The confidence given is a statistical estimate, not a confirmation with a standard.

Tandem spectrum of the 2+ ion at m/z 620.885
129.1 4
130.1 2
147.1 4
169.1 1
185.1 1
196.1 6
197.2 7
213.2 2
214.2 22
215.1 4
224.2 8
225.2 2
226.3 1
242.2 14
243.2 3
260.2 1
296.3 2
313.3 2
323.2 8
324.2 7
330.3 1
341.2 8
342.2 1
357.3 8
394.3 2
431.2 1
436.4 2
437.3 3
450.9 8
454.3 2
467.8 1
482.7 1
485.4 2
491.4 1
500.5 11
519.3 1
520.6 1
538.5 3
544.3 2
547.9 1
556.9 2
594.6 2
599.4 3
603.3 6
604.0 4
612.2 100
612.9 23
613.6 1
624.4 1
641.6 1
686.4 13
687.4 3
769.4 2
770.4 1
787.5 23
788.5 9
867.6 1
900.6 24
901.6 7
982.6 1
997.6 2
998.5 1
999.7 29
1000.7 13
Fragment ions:
ion	m/z
y(1)	147.1
y(3)	357.3
y(4)	485.4
y(5)	599.4
y(6)	686.4
y(7)	787.5
y(8)	900.6
y(8) 2+	450.9
y(9)	999.7
y(9) 2+	500.5
y(10) 2+	556.9
b(2)	242.2
b(3)	341.2
y(1)-H2O	129.1
b(2)-H2O	224.2
b(3)-H2O	323.2
b(4)-NH3	437.3
b(5)-NH3	538.5
a(2)	214.2
parent-H2O 2+	612.2
y(6) isotope	687.4
y(7) isotope	788.5
y(8) isotope	901.6
y(9) isotope	1000.7
Sequences that fit:
1) QIVLTSNKPLK - confident
Mods: none; Formula: C56H101N15O16; Intensity explained: 75%; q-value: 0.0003; Source protein: SLH domain-containing protein (Ccel_3398, B8I1Q1); Order not fixed by the main ion series: P9-L10

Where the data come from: Sample conditions: organism: Ruminiclostridium cellulolyticum + Desulfovibrio vulgaris + Methanospirillum hungatei + Methanosaeta concilii; strain: H10 + Hildenborough + JF-1 + GP6; material: cells (quad-culture cell pellet); medium: modified VM medium with 10 g/L cellulose. Proteins were digested with trypsin. The peptide ions were fragmented by HCD; the mass spectrometer was LTQ Orbitrap Elite. Fragments were measured at unit resolution, so match them within 0.5 m/z.